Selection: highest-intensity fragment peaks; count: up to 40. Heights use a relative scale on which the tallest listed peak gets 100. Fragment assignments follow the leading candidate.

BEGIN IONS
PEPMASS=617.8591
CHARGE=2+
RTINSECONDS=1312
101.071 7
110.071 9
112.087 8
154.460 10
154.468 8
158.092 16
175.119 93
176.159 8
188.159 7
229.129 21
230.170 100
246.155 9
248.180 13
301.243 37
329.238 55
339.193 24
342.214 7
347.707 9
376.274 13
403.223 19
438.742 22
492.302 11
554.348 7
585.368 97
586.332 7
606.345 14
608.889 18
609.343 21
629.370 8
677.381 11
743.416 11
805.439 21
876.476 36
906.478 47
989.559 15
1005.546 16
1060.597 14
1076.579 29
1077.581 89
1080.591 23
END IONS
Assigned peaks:
175.119,y1 +R
246.155,y2 +A
629.370,y6
743.416,y7 +N
906.478,y8 +Y
329.238,b1 +[TMT6plex]-V
492.302,b2 +Y
606.345,b3 +N
677.381,b4 +A
805.439,b5 +Q
876.476,b6 +A
989.559,b7 +I
1060.597,b8 +A
158.092,y1-NH3
229.129,y2-NH3
342.214,y3-NH3
301.243,a1
609.343,precursor-NH3++
101.071,immonium Q
112.087,immonium R-NH3
230.170,whole tag
Potential peptides:
1. [TMT6plex]-VYNAQAIAR [secure, 99%]
Mods: a TMT 6/10/11-plex tag on the N-terminus; Bonds covered: 8 of 8; Protein: PEP-CTERM system TPR-repeat protein PrsT (prsT, A0A6P1ZFK3); Species: Oceanidesulfovibrio marinus; Measured neutral mass: 1233.704 Da; Residues the ladder does not order: none

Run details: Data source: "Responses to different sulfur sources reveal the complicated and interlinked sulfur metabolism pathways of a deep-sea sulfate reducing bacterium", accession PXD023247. Biological source: Oceanidesulfovibrio marinus. Experimental condition: run type: fraction series; strain: CS1; material: cells. Peptides were generated by digestion with trypsin. Acquired on Q Exactive Plus with HCD.